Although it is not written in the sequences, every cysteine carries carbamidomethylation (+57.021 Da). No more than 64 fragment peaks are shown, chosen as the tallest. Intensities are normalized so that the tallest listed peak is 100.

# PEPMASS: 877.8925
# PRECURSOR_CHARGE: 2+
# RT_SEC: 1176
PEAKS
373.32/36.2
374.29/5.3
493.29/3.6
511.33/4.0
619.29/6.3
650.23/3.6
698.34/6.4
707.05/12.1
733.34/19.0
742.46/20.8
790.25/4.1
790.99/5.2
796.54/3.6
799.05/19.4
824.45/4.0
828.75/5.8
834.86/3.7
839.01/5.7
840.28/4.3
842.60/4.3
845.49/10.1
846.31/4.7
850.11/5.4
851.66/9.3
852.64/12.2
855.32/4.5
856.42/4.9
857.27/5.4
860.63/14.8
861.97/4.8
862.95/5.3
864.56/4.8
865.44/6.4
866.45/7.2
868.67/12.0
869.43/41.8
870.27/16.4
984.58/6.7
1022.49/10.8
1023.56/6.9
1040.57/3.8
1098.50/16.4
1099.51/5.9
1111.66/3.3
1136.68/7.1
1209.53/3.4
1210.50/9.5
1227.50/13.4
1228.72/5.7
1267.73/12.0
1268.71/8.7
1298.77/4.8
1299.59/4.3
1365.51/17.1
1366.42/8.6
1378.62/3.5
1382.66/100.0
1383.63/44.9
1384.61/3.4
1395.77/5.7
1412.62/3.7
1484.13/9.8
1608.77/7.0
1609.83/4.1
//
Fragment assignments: 373.32 y3 | 619.29 y5 | 733.34 y6 | 984.58 y8 | 1098.50 y9 | 1227.50 y10 | 1412.62 y12 | 707.05 y12++ | 742.46 y13++ | 799.05 y14++ | 1022.49 b10 | 1136.68 b11 | 1267.73 b12 | 1382.66 b13 | 1608.77 b15 | 1209.53 y10-H2O | 1210.50 y10-NH3 | 511.33 b6-NH3 | 1365.51 b13-NH3 | 868.67 precursor-H2O++ | 374.29 y3 isotope | 1023.56 b10 isotope | 1099.51 y9 isotope | 1268.71 b12 isotope | 1366.42 b13-NH3 isotope | 1383.63 b13 isotope | 1609.83 b15 isotope
Call: SALANAENNHNMDPEK, confident
Calculated mass: 1753.7690 Da
Precursor error: +0.8 ppm
Explained intensity: 62%
Cleavages seen: 11 of 15
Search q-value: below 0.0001
Protein: Large ribosomal subunit protein uL22 (rplV, A0A0U3FCC7)
Precursor neutral mass: 1753.770 Da
Residues whose order the peaks leave open: S1-A2, N5-A6, N9-H10, P14-E15

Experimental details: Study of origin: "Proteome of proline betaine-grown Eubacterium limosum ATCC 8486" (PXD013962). The sample analysed here came from Eubacterium limosum. The sample: strain: ATCC 8486; material: cells; medium: defined medium with 50 mM proline betaine; treatment: growth substrate proline betaine. Enzyme used for proteolysis: trypsin. Mass spectrometer: Orbitrap Fusion. Fragment m/z values are accurate only to about 0.5.